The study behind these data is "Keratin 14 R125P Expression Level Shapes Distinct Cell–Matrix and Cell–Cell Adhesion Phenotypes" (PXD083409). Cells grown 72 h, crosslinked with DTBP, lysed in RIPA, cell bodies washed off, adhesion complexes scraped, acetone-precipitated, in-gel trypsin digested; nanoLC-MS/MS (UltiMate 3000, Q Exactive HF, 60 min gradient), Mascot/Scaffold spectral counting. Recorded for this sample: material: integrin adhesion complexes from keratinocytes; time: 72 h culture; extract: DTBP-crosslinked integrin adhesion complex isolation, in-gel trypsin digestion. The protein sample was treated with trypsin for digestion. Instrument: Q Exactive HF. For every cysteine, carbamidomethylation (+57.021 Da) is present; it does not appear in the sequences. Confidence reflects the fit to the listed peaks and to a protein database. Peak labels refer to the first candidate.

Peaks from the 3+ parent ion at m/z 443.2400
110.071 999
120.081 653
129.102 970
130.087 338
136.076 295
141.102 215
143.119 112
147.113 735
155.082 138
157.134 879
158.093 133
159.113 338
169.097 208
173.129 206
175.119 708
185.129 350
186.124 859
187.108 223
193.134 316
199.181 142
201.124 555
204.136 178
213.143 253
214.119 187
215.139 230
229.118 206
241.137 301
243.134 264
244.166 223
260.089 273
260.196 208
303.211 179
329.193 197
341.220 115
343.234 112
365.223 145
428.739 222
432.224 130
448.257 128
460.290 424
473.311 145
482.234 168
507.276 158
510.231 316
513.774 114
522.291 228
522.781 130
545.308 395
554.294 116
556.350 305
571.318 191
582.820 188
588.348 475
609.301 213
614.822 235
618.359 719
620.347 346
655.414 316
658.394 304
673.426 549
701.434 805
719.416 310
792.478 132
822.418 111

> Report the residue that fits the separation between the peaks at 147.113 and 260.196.
Here the gap is 113.083, a match for leucine or isoleucine (L/I) with its residue mass of 113.084.

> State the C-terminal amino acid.
K = lysine.

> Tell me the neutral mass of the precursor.
1326.698 Da, where the mass equals 3 times (m/z − 1.00728).

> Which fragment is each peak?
{"147.11": "y1", "260.20": "y2", "620.35": "y6", "719.42": "y7", "428.74": "y8++", "614.82": "y12++", "187.11": "b2", "609.30": "b6", "822.42": "b9", "129.10": "y1-H2O", "130.09": "y1-NH3", "343.23": "y3-CH4SO", "556.35": "y6-CH4SO", "655.41": "y7-CH4SO", "792.48": "y8-CH4SO", "582.82": "y12-CH4SO++", "169.10": "b2-H2O", "159.11": "a2", "214.12": "int(VGG)", "260.09": "int(SGD)", "110.07": "imm. H"}

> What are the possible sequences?
VSGDLHVGGVM[+15.9949]LK
Estimated probability: 99%

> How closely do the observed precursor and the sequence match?
Calculated m/z: 443.2395; error: +1.2 ppm.

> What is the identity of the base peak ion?
Peak m/z 110.071 -> imm. H: the immonium ion of histidine.

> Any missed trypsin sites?
None.

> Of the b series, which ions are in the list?
b2, b6 and b9.